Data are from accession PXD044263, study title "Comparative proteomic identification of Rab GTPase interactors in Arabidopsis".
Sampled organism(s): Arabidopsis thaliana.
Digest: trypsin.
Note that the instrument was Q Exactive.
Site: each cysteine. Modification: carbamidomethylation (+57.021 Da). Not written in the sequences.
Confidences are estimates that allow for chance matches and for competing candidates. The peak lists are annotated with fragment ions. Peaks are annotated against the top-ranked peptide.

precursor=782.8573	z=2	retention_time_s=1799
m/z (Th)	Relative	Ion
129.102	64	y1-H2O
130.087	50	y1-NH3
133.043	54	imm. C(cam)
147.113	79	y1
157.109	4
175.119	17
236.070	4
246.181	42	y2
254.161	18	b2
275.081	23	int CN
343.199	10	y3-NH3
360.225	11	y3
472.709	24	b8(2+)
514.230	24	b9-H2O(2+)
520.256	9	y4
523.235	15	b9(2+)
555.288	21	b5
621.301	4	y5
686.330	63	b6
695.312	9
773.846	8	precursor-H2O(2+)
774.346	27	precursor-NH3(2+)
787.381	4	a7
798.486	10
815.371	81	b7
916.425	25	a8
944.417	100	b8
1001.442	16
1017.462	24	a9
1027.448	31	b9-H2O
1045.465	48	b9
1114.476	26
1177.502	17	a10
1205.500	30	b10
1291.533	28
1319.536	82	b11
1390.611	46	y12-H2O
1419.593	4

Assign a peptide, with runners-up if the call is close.
RPETAMEETCNVK (0.99)